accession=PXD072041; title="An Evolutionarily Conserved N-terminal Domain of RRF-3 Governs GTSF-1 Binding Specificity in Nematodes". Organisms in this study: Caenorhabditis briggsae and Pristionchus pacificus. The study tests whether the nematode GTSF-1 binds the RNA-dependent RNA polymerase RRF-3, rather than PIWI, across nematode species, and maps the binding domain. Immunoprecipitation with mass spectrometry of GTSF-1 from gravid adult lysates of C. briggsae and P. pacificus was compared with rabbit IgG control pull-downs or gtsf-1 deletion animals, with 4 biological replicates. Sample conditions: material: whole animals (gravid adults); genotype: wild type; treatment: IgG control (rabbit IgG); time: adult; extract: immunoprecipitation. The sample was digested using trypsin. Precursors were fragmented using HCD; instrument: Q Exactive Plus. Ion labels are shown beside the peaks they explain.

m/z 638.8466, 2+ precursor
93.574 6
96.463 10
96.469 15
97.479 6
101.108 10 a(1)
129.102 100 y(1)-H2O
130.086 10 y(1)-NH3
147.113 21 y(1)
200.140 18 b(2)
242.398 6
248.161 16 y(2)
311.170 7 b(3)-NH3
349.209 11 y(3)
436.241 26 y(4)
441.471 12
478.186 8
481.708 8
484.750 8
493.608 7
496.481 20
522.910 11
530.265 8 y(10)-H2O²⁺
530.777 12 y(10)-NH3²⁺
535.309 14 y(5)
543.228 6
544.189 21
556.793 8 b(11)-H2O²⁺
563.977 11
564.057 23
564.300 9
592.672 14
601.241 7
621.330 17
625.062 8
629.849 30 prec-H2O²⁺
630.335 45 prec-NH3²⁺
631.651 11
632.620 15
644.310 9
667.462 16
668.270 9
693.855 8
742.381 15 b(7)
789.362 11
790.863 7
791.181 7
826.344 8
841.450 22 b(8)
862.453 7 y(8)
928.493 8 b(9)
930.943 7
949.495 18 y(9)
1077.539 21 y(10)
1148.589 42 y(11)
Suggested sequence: KAQSNNVVSTTK
ID confidence: almost certain, 99%
Lower-ranked matches: -
Elemental formula: C52H93N17O20; Precursor error: +0.3 ppm; Bonds covered: 9 of 11; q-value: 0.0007; Protein match: TLC domain-containing protein (WBGene00304377, A0A8R1Z766); Protein positions: 351-362; Species: Pristionchus pacificus; Residues the ladder does not order: N5-V7